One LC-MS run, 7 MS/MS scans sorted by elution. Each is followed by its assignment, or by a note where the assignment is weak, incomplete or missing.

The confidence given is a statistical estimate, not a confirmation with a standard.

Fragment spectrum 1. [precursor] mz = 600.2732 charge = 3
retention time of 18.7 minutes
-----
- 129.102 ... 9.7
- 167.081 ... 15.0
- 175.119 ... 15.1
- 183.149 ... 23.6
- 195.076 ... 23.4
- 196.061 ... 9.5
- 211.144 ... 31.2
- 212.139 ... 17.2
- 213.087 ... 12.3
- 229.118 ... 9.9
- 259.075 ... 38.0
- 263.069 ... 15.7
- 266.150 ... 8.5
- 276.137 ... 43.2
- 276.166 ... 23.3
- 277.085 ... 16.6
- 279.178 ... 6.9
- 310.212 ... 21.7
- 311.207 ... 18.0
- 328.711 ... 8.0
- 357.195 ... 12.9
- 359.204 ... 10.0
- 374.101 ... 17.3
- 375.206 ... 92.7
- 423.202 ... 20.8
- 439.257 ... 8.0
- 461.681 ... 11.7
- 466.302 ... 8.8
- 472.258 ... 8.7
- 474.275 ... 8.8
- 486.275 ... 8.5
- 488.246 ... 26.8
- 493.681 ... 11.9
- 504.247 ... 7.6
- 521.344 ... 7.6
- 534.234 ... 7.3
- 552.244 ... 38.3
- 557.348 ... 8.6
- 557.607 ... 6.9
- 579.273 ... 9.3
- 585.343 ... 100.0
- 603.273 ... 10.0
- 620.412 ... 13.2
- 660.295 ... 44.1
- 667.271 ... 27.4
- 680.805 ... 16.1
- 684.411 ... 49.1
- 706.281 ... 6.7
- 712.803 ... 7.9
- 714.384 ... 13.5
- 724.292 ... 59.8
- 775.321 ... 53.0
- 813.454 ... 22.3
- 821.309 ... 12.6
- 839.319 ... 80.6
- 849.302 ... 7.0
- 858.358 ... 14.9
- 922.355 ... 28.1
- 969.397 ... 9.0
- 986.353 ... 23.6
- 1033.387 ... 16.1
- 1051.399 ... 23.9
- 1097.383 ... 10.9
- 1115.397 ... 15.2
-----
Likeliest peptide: M(ox)KVPLVEMDGDEM(diox)TR [70%]; or M(ox)KVPLVEM(diox)DGDEMTR [20%]
Species: Acetivibrio thermocellus
Peak assignments for the first candidate: 175.119 y1, 212.139 b2-64, 276.137 b2, 276.166 y2, 310.212 VPL internal, 311.207 b3-64, 357.195 b3-18, 375.206 b3, 439.257 PLVE internal, 472.258 b4, 493.681 y8^2, 521.344 b5-64, 557.348 a5, 585.343 b5, 620.412 b6-64, 680.805 b12^2, 684.411 b6, 712.803 y12^2, 813.454 b7, 986.353 y8, 1097.383 y9-18, 1115.397 y9

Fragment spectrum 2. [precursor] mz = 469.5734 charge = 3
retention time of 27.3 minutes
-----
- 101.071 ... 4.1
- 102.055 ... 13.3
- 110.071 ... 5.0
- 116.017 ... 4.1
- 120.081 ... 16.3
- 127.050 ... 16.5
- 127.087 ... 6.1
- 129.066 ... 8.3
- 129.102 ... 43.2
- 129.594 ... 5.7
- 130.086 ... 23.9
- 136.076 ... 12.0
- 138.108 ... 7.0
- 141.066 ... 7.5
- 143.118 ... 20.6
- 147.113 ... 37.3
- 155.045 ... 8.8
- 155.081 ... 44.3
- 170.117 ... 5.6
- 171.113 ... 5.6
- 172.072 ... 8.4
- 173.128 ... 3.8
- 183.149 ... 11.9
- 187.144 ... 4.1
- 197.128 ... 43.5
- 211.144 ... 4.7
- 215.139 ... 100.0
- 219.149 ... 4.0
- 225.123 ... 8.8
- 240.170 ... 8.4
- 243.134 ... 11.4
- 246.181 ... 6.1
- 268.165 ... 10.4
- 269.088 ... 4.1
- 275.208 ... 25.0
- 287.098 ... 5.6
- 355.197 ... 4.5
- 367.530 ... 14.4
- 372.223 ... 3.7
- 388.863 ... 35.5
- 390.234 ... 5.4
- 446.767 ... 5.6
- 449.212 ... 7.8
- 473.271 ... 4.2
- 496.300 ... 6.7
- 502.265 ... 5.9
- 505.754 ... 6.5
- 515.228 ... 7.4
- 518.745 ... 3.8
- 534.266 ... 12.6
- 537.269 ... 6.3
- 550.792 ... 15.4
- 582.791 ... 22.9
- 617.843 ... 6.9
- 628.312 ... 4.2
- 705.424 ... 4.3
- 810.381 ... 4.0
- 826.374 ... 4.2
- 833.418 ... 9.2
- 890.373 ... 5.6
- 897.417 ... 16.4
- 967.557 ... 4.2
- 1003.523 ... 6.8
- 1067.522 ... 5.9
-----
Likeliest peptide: ELPGIAC(cam)LM(diox)DKK [90%]
Precursor mass error: +2.7 ppm
Matched intensity: 51%
Cleavages seen: 8 of 11
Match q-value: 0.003
Species: Thermoclostridium stercorarium
Order not fixed by the main ion series: E1-L2, C7-M9
Peak assignments: 102.055 a1, 129.102 y1-18, 129.594 y2-17^2, 130.086 y1-17, 138.108 y2^2, 147.113 y1, 215.139 a2, 225.123 b2-18, 243.134 b2, 268.165 LPG internal, 275.208 y2, 372.223 y3-18, 388.863 y10^3, 390.234 y3, 449.212 y7^2, 505.754 y8^2, 534.266 y9^2, 582.791 y10^2, 826.374 y6, 897.417 y7, 1067.522 y9

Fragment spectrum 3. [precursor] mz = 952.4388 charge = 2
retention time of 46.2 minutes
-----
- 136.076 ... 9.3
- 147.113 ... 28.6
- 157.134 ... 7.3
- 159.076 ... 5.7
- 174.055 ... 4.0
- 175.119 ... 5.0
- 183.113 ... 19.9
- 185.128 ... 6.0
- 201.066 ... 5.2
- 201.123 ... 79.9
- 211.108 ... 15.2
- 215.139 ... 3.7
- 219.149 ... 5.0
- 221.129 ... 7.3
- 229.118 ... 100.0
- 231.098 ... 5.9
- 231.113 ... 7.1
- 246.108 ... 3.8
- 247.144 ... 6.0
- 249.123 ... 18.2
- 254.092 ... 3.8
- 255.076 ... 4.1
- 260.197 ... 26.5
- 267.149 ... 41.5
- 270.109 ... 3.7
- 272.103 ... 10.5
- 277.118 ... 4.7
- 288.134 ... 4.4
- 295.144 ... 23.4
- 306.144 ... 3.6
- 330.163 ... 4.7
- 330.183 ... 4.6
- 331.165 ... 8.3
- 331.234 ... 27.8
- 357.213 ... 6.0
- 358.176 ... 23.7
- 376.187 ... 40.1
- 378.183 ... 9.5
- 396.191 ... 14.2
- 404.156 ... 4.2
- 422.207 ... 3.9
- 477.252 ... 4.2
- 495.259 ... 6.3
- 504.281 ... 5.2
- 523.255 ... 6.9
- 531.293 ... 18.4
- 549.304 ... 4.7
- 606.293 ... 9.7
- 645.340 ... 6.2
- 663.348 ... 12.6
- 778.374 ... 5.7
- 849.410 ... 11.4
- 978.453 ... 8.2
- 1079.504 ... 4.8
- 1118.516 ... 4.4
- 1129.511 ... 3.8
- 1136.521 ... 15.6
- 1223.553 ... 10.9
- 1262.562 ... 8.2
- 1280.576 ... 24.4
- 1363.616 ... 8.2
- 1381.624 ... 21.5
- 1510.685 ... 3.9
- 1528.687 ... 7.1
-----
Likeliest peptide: EVFFTGSGTEADNW(diox)AIK [90%]
Precursor mass error: -0.3 ppm
Matched intensity: 85%
Cleavages seen: 15 of 16
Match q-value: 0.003
Species: Acetivibrio thermocellus
Order not fixed by the main ion series: E1-V2
Peak assignments: 147.113 y1, 157.134 AI-28 internal, 159.076 TG internal, 185.128 AI internal, 201.123 a2, 211.108 b2-18, 219.149 VF-28 internal, 221.129 FT-28 internal, 229.118 b2, 231.098 TE internal, 231.113 FT-18 internal, 246.108 TGS internal, 247.144 VF internal, 249.123 FT internal, 260.197 y2, 267.149 FF-28 internal, 288.134 FTG-18 internal, 295.144 FF internal, 306.144 FTG internal, 331.234 y3, 358.176 b3-18, 376.187 b3, 378.183 FFT-18 internal, 396.191 FFT internal, 404.156 NW(diox)A internal, 495.259 a4, 523.255 b4, 531.293 y4-18, 549.304 y4, 606.293 b5-18, 663.348 y5, 778.374 y6, 849.410 y7, 978.453 y8, 1079.504 y9, 1118.516 y10-18, 1136.521 y10, 1223.553 y11, 1262.562 y12-18, 1280.576 y12, 1363.616 y13-18, 1381.624 y13, 1510.685 y14-18, 1528.687 y14

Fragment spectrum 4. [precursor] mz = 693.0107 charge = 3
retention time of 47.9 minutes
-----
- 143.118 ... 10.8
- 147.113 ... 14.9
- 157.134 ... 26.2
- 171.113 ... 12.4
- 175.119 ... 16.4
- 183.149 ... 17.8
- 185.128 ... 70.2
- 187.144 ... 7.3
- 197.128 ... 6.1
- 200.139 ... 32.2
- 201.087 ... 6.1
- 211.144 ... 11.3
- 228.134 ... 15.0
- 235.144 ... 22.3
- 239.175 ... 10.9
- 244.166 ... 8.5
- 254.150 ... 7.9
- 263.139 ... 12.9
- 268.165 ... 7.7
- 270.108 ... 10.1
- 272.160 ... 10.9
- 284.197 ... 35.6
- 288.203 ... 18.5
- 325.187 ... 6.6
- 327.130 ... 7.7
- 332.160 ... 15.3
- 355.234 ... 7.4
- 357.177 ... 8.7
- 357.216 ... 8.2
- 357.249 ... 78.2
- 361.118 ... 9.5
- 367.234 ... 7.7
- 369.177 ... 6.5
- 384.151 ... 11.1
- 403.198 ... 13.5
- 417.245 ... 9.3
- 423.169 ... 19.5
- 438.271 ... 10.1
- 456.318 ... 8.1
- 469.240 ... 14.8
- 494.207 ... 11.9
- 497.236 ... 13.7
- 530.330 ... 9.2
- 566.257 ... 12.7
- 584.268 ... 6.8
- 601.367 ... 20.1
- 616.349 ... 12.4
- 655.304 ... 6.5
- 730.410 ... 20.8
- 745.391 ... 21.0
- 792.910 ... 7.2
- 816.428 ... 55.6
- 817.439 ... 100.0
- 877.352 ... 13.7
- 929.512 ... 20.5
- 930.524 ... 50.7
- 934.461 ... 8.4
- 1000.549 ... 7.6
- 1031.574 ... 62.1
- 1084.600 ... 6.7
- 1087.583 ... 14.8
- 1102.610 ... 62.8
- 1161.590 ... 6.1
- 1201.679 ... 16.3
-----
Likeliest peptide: VYC(cam)APGN(deam)GGISAIAEC(cam)VPIK [90%]
Precursor mass error: +4.0 ppm
Matched intensity: 33%
Cleavages seen: 13 of 19
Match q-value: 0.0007
Species: Acetivibrio thermocellus
Order not fixed by the main ion series: V1-Y2, P5-G9, P18-I19
Peak assignments: 147.113 y1, 228.134 GGI internal, 235.144 a2, 254.150 ISA-18 internal, 263.139 b2, 270.108 PGN(deam) internal, 272.160 ISA internal, 327.130 PGN(deam)G internal, 357.249 y3, 361.118 AEC(cam) internal, 384.151 PGN(deam)GG internal, 423.169 b3, 456.318 y4, 494.207 b4, 497.236 PGN(deam)GGI internal, 616.349 y5, 745.391 y6, 816.428 y7, 877.352 b9, 929.512 y8, 1000.549 y9, 1087.583 y10

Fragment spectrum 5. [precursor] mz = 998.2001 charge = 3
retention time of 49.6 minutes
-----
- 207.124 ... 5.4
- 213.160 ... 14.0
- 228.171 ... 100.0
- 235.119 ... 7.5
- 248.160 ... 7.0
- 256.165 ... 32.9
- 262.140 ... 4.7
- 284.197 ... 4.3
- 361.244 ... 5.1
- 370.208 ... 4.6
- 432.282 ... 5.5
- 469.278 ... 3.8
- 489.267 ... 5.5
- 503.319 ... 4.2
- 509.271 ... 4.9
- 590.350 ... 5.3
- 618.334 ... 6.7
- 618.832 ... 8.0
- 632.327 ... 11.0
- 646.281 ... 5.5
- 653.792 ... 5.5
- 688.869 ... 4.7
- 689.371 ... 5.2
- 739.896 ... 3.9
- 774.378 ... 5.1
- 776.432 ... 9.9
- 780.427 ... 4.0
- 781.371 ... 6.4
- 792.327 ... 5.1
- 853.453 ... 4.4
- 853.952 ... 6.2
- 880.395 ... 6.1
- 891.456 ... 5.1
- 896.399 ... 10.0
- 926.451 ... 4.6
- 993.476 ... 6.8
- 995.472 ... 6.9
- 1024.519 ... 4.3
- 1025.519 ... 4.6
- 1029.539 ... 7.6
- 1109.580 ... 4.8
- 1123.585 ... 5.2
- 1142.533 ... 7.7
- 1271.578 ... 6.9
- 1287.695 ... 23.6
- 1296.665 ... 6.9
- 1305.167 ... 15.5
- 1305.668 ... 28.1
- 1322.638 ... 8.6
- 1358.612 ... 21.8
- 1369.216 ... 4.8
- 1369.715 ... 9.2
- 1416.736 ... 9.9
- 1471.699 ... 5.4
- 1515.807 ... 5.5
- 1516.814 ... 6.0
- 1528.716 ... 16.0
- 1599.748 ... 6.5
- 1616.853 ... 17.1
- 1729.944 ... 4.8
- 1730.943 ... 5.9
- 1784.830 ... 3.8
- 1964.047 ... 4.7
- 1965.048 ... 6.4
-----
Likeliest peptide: (cam)-VVKPFTDANPHITVEPTVVDWSAALTK [65%]; or none of these [35%]
Peak assignments: 207.124 PH-28 internal, 228.171 a2, 235.119 PH internal, 248.160 y2, 256.165 b2, 361.244 y3, 432.282 y4, 503.319 y5, 590.350 y6, 632.327 b11^2, 646.281 PFTDAN internal, 688.869 b12^2, 689.371 b12^2 13C, 776.432 y7, 853.453 b15^2, 853.952 b15^2 13C, 891.456 y8, 1029.539 b9, 1123.585 y21-18^2, 1287.695 y12, 1305.167 y24^2, 1305.668 y24^2 13C, 1369.216 y25^2, 1369.715 y25^2 13C, 1416.736 y13, 1515.807 y14, 1516.814 y14 13C, 1616.853 y15, 1729.944 y16, 1730.943 y16 13C, 1964.047 y18, 1965.048 y18 13C

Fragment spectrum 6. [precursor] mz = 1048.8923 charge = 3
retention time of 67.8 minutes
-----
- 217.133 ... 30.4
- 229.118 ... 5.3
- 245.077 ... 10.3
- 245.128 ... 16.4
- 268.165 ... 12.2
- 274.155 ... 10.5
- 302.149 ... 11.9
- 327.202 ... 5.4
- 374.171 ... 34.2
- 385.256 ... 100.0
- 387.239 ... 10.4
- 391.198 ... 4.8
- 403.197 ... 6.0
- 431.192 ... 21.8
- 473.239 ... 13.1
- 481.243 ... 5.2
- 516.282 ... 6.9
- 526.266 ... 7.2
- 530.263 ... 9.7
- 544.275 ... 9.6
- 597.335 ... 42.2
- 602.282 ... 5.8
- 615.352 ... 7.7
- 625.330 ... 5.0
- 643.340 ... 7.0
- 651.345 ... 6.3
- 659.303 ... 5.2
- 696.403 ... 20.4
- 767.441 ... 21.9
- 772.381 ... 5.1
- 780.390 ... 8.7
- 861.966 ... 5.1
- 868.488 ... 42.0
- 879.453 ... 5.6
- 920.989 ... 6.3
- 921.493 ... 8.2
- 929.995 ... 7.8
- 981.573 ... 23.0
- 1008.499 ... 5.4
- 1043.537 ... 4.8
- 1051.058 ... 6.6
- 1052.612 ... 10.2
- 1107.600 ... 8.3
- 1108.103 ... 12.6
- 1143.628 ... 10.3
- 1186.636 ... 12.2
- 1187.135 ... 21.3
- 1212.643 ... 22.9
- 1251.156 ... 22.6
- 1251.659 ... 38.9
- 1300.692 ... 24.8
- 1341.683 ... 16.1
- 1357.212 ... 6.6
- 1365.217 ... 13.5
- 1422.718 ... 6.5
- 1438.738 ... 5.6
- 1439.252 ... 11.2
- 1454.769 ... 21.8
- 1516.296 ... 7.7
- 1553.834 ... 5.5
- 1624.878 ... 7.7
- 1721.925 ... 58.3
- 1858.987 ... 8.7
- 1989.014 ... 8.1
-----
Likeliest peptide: IGPFEVESALLEHPAVLEC(cam)AITAVPDPIR at M+1 [99%]
Matched intensity: 86%
Cleavages seen: 21 of 28
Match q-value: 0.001
Species: Acetivibrio thermocellus
Order not fixed by the main ion series: I1-P3, S8-A9, L11-E12, P25-D26, P27-R29
Peak assignments: 217.133 PF-28 internal, 229.118 EV internal, 245.128 PF internal, 268.165 b3, 302.149 GPF internal, 374.171 PFE internal, 385.256 y3, 431.192 GPFE internal, 473.239 PFEV internal, 516.282 a5, 526.266 b5-18, 544.275 b5, 597.335 y5, 602.282 PFEVE internal, 615.352 a6, 625.330 b6-18, 643.340 b6, 696.403 y6, 767.441 y7, 772.381 b7, 868.488 y8, 920.989 y17-18^2, 921.493 y17-18^2 13C, 929.995 y17^2, 981.573 y9, 1043.537 b10, 1051.058 y19^2, 1052.612 y10, 1107.600 y20^2, 1108.103 y20^2 13C, 1186.636 y22^2, 1187.135 y22^2 13C, 1212.643 y11, 1251.156 y23^2, 1251.659 y23^2 13C, 1300.692 y24^2, 1341.683 y12, 1365.217 y25^2, 1422.718 b13, 1438.738 y26^2, 1439.252 y26^2 13C, 1454.769 y13, 1553.834 y14, 1624.878 y15, 1721.925 y16, 1858.987 y17

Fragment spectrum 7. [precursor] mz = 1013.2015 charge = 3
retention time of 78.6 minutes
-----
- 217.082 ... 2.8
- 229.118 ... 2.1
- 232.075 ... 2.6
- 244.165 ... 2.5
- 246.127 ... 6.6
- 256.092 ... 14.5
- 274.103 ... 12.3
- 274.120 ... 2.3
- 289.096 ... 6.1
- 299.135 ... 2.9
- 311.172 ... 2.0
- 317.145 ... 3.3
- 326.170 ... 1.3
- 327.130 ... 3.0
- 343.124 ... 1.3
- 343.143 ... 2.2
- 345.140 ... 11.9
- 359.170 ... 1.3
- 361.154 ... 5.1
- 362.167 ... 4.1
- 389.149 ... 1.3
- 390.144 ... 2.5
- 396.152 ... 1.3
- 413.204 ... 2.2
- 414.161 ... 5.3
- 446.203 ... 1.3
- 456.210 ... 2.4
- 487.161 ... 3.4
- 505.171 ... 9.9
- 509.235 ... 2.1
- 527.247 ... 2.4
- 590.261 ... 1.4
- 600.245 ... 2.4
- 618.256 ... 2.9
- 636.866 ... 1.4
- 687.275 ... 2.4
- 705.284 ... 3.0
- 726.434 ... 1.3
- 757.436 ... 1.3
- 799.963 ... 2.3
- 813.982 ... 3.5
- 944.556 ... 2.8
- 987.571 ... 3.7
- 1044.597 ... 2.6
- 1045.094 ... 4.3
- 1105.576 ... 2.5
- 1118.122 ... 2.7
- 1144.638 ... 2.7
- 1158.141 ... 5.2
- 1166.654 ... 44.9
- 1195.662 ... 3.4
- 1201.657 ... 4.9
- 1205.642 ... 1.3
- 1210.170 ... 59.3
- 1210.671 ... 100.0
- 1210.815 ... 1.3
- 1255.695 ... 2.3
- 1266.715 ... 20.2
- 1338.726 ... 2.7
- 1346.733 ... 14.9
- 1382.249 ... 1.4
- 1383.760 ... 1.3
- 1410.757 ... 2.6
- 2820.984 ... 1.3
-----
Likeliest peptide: DTGAC(cam)ISPFNSFLLLQGLETLSLRVER at M+1 [90%]
Matched intensity: 88%
Cleavages seen: 12 of 26
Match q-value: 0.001
Species: Acetivibrio thermocellus
Order not fixed by the main ion series: D1-T2, S11-L13, L15-Q16, G17-R27
Peak assignments: 217.082 b2, 229.118 VE internal, 232.075 AC(cam) internal, 246.127 C(cam)I-28 internal, 256.092 b3-18, 274.103 b3, 274.120 C(cam)I internal, 289.096 GAC(cam) internal, 317.145 a4, 327.130 b4-18, 343.143 C(cam)IS-18 internal, 345.140 b4, 359.170 PFN internal, 361.154 C(cam)IS internal, 390.144 TGAC(cam) internal, 446.203 SPFN internal, 487.161 b5-18, 505.171 b5, 590.261 a6, 600.245 b6-18, 618.256 b6, 636.866 y11^2, 687.275 b7-18, 705.284 b7, 757.436 y13^2, 813.982 y14^2, 987.571 y17^2, 1044.597 y18^2, 1045.094 y18^2 13C, 1118.122 y19^2, 1158.141 y20-17^2, 1166.654 y20^2, 1201.657 y21-17^2, 1210.170 y21^2, 1210.671 y21^2 13C, 1255.695 y11-17, 1266.715 y22^2, 1346.733 y23^2, 1382.249 y24^2, 1383.760 y12-17, 1410.757 y25^2

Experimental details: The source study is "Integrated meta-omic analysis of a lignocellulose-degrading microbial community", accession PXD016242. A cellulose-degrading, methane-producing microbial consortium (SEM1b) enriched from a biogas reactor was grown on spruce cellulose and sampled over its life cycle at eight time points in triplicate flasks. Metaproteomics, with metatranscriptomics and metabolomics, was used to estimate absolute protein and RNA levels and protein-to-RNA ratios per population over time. Recorded for this sample: organism: SEM1b microbial consortium (Ruminiclostridium thermocellum, Coprothermobacter proteolyticus, Methanothermobacter thermautotrophicus and others); material: cells from culture; medium: spruce cellulose medium; time: 23 h. Proteolytic enzyme: trypsin. MS/MS on Q Exactive, fragmentation by HCD.